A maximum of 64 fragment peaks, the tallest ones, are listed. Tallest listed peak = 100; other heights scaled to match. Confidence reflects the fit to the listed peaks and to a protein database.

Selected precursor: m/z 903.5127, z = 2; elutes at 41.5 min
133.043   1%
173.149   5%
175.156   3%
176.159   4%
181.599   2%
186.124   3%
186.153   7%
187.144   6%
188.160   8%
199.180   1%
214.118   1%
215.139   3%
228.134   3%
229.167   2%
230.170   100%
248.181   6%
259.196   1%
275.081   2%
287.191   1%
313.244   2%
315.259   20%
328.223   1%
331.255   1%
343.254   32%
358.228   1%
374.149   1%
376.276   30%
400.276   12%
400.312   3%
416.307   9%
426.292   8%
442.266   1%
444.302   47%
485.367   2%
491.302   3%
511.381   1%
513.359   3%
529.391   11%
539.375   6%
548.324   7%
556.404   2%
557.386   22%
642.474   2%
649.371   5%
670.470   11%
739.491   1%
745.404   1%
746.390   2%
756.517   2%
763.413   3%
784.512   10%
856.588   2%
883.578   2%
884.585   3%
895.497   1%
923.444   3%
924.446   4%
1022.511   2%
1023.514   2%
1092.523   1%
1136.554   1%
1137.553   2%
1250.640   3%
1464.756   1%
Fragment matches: y1 (376.276) | y2 (491.302) | y3 (548.324) | y4 (649.371) | y5 (763.413) | y6 (923.444) | y7 (1022.511) | y8 (1136.554) | b1 (343.254) | b2 (444.302) | b3 (557.386) | b4 (670.470) | b5 (784.512) | b6 (883.578) | y5-H2O (745.404) | y5-NH3 (746.390) | b2-H2O (426.292) | b3-H2O (539.375) | a1 (315.259) | a2 (416.307) | a3 (529.391) | a4 (642.474) | a5 (756.517) | int(NV-CO) (186.124) | int(TI-CO) (187.144) | int(NV) (214.118) | int(TI) (215.139) | int(LN) (228.134) | int(C(cam)N) (275.081) | int(TIL) (328.223) | int(NVC(cam)) (374.149) | int(TILN) (442.266) | imm(C(cam)) (133.043) | whole tag (230.170) | y6 isotope (924.446)
Interpretation: (tmt)-LTILNVC(cam)NTGDK(tmt) 99%
Formula: C72[13C]8H138N18[15N]2O24S; Bond coverage: 11 of 11; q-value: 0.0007; Measured neutral mass: 1805.011 Da; Stretches of unproven order: none

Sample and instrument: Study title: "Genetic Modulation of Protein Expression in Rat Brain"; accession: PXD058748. organism=Rattus norvegicus. Sample details: material: whole brain. Proteins were cut into peptides with trypsin. Mass spectrometer Orbitrap Fusion, fragmentation HCD.